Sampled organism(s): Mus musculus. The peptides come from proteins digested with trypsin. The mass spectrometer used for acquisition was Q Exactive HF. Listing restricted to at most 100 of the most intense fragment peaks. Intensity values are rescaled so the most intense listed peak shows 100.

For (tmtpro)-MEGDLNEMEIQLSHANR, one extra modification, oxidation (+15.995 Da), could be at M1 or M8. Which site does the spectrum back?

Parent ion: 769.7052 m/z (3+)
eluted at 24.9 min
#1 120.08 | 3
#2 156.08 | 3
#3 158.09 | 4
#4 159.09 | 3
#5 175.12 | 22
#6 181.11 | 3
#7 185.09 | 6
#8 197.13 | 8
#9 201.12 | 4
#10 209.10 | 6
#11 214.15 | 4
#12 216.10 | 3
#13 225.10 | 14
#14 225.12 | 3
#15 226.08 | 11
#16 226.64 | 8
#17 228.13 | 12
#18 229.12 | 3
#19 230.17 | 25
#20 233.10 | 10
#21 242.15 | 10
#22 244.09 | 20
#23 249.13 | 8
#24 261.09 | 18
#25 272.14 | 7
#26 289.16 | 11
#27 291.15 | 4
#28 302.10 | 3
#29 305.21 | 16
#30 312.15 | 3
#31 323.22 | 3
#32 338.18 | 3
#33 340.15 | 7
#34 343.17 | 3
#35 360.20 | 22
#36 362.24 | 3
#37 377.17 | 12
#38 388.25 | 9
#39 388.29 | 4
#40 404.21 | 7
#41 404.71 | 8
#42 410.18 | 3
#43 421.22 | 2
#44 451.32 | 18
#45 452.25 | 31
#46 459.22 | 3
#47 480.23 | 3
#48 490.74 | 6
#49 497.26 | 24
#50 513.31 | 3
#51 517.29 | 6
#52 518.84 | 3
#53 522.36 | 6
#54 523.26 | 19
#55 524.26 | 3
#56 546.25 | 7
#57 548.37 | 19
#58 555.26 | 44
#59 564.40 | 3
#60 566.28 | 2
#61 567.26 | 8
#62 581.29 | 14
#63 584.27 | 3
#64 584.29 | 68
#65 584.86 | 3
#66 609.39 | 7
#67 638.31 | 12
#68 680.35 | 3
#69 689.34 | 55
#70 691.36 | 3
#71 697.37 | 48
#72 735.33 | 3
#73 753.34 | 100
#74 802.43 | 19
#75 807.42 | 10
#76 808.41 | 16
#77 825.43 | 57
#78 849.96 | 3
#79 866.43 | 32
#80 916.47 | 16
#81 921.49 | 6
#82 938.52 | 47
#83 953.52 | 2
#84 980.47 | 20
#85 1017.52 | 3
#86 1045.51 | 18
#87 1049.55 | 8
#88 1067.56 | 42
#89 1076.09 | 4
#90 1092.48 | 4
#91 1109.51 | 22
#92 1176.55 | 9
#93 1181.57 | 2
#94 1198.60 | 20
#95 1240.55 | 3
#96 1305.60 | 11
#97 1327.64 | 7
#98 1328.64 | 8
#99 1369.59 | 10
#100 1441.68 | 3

site: M1 | peptide: (tmtpro)-M(ox)EGDLNEMEIQLSHANR. Compatible with b1+ at 452.25, b4+ at 753.34 and b5+ at 866.43: M1. Not compatible: M8.

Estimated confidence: secure, 99%
Matched peaks: 158.09 = y1-NH3+; 175.12 = y1+; 181.11 = int(HA-CO); 201.12 = int(LS); 209.10 = int(HA); 214.15 = int(IQ-CO); 216.10 = int(NE-CO); 225.10 = int(SH); 226.08 = int(NE-H2O); 228.13 = int(LN); 229.12 = int(DL); 233.10 = int(EM-CO); 242.15 = int(IQ); 244.09 = int(NE); 249.13 = y4++; 261.09 = int(EM); 272.14 = y2-NH3+; 289.16 = y2+; 302.10 = int(EGD); 305.21 = tag ion; 338.18 = int(LSH); 343.17 = y3-NH3+; 360.20 = y3+; 404.21 = y7-H2O++; 404.71 = y7-NH3++; 410.18 = int(SHAN); 452.25 = b1+; 480.23 = y4-NH3+; 497.26 = y4+; 517.29 = b2-CH4SO+; 566.28 = y5-H2O+; 567.26 = y5-NH3+; 581.29 = b2+; 584.29 = y5+; 638.31 = b3+; 680.35 = y6-NH3+; 689.34 = b4-CH4SO+; 697.37 = y6+; 735.33 = b4-H2O+; 753.34 = b4+; 802.43 = b5-CH4SO+; 807.42 = y7-H2O+; 808.41 = y7-NH3+; 825.43 = y7+; 866.43 = b5+; 916.47 = b6-CH4SO+; 921.49 = y8-NH3+; 938.52 = y8+; 980.47 = b6+; 1045.51 = b7-CH4SO+; 1049.55 = y9-H2O+; 1067.56 = y9+; 1092.48 = b7-NH3+; 1109.51 = b7+; 1176.55 = b8-CH4SO+; 1181.57 = y10-NH3+; 1198.60 = y10+; 1240.55 = b8+; 1305.60 = b9-CH4SO+; 1327.64 = y11+; 1328.64 = y11+ 13C; 1369.59 = b9+; 1441.68 = y12+